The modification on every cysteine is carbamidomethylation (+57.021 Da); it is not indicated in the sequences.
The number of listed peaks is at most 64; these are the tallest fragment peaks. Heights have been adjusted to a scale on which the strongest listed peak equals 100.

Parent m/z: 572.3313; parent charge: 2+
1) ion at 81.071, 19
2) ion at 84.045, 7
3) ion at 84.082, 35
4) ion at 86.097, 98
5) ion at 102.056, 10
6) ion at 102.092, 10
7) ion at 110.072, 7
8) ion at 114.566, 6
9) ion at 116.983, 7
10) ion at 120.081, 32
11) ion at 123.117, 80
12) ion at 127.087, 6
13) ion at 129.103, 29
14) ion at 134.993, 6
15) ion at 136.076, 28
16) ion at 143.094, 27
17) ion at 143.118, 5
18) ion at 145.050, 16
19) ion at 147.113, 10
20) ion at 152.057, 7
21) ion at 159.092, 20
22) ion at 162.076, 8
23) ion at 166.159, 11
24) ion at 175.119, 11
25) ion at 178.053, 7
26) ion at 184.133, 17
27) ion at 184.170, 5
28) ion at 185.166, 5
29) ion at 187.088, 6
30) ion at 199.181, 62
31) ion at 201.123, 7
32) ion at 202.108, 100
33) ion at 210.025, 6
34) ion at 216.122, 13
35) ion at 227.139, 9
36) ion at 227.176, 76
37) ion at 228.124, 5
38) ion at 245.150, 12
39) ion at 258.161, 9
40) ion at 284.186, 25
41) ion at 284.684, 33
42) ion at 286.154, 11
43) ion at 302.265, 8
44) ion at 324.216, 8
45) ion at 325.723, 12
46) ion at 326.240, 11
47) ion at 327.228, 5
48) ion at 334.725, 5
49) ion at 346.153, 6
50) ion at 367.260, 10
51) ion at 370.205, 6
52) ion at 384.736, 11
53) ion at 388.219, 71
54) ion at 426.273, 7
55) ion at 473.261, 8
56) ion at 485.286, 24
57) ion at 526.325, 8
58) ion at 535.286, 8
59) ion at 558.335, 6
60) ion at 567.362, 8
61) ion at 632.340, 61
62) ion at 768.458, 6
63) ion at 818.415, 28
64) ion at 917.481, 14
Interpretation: ILVWPFPGSK (99%)
Modified residues: none | Calculated mass: 1142.6488 Da | Precursor error: -0.7 ppm | Share of listed intensity explained: 47% | Bond coverage: 6 of 9 | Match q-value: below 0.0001 | Organism: Ectocarpus siliculosus | Order taken from the database: P7-S9
What each peak is:
imm K-NH3 84.08
imm L/I 86.10
imm F 120.08
y1-H2O 129.10
y1 147.11
imm W 159.09
a2 199.18
b2 227.18
int. VW-CO 258.16
int. VW 286.15
b3 326.24
y4-H2O 370.21
y4 388.22
y5 535.29
y6 632.34
y7 818.42
y8 917.48

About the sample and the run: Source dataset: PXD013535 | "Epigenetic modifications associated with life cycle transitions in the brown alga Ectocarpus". The sample analysed here came from Ectocarpus siliculosus. Sample details: strain: Ec32; material: histones from isolated nuclei; extract: acid-extracted histones, SDS-PAGE gel band, protease digest. Proteins were digested with trypsin. MS instrument: Q Exactive HF-X | fragmentation: HCD.